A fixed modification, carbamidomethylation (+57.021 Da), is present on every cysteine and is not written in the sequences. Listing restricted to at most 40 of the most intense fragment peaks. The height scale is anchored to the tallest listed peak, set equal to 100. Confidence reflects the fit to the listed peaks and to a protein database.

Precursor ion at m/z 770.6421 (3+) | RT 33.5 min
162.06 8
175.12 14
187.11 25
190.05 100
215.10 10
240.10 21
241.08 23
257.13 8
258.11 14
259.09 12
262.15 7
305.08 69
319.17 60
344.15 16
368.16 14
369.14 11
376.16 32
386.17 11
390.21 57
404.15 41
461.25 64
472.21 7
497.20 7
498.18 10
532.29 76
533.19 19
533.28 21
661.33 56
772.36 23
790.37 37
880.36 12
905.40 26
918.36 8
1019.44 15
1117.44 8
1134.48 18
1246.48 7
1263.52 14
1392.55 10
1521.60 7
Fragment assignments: b1 (190.05); y6 (532.29); b2 (305.08); y5 (461.25); y3 (319.17); y4 (390.21); y7 (661.33); b3 (404.15); y8 (790.37); a3 (376.16); y9 (905.40); int. DV-CO (187.11); y8-H2O (772.36); b2-CH4SO (241.08); int. EQ-H2O (240.10); b4 (533.19); y11 (1134.48); int. DVE (344.15); y10 (1019.44); int. EQ (258.11); int. EQQ-H2O (368.16); y1 (175.12); y12 (1263.52); int. EE (259.09); y16-H2O²⁺ (880.36); int. EQQ (386.17); int. DV (215.10); y13 (1392.55); a1 (162.06); b7 (918.36); int. QQ (257.13); y11-NH3 (1117.44); int. DVEQ (472.21); y2 (262.15); y14 (1521.60); y12-NH3 (1246.48)
Leading candidate: [Acetyl]-M[Oxidation]DVEQQEEEDNDEEAAAGSR [secure]
Formula: C88H136N26O45S; Monoisotopic mass: 2308.8874 Da; Mass error: +7.4 ppm; Matched intensity: 95%; Bond coverage: 18 of 19; Observed mass: 2308.904 Da; Residues whose order the peaks leave open: none

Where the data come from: Sampled organism(s): Homo sapiens. The experiment used HCD for fragmentation.